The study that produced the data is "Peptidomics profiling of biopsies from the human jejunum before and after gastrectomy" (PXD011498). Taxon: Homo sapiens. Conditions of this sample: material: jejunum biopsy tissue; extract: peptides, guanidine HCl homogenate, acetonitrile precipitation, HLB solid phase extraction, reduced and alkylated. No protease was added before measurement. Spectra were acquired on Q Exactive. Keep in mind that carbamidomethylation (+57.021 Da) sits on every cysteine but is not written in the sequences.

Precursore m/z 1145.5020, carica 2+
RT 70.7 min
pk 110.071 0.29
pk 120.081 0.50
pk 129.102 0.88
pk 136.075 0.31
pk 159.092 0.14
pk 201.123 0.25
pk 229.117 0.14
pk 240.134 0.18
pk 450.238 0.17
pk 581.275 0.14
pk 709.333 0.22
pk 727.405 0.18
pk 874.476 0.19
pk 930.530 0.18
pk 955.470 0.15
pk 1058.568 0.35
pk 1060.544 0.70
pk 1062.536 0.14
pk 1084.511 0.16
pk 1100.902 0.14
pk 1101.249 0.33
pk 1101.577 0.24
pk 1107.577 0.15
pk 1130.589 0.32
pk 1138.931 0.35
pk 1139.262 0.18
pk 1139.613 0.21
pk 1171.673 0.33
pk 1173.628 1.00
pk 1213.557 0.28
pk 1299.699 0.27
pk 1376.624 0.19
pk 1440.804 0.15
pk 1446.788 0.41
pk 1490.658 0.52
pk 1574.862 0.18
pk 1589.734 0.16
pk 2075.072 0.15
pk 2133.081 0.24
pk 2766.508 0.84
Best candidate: DIDGDGQVNYEEFVQMMTAK, 0.99
Modified residues: none
Calculated mass: 2288.9929 Da
Explained intensity: 34%
Bonds covered: 10 of 19
Observed mass: 2288.989 Da
Annotated peaks:
ion	m/z
Imm-F	120.081
y1-H2O	129.102
Imm-Y	136.075
a2	201.123
b2	229.117
y4	450.238
y5	581.275
y6	709.333
y8	955.470
y9	1084.511
y10	1213.557
y11	1376.624
y12	1490.658
y13	1589.734